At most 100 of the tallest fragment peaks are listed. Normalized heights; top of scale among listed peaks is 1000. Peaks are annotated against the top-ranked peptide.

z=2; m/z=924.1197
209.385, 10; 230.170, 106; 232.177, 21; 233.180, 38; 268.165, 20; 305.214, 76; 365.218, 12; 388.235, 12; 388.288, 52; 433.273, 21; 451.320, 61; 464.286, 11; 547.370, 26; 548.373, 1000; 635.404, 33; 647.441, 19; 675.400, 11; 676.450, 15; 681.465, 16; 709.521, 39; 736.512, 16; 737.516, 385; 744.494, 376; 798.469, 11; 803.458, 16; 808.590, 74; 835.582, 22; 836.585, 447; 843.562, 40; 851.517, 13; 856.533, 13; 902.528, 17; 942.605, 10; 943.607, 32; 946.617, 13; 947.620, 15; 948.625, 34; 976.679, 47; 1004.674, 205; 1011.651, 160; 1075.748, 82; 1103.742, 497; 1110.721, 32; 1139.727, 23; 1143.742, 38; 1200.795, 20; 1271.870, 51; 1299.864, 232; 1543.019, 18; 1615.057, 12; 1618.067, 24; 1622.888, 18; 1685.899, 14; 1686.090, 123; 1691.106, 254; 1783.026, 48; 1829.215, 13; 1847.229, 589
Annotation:
268.165: int VPA
305.214: tag ion
365.218: int PAVP
451.320: y1
464.286: int PAVPV
548.373: y2
647.441: y3
709.521: a1
737.516: b1
744.494: y4
808.590: a2
836.585: b2
843.562: y5
976.679: a4
1004.674: b4
1011.651: y7
1075.748: a5
1103.742: b5
1110.721: y8
1200.795: b6
1271.870: a7
1299.864: b7
1847.229: prec
First choice: [+304.2071]-K[+304.2071]VPAVPVPK[+304.2071] (0.99)
Calculated monoisotopic mass: 1846.2226 Da | Precursor mass error: +1.2 ppm | Matched intensity: 79% | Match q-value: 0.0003 | Order not shown by the fragments: P3-A4

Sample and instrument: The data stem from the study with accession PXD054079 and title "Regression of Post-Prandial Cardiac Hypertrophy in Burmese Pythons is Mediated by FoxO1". Species: Python bivittatus. Sample details: material: heart ventricle tissue; mixed: pooled feeding timepoints (TMT multiplex). Digested with trypsin. Spectrometer: Q Exactive HF-X. Fragments with a clear isotope pattern were recalculated as singly charged ions.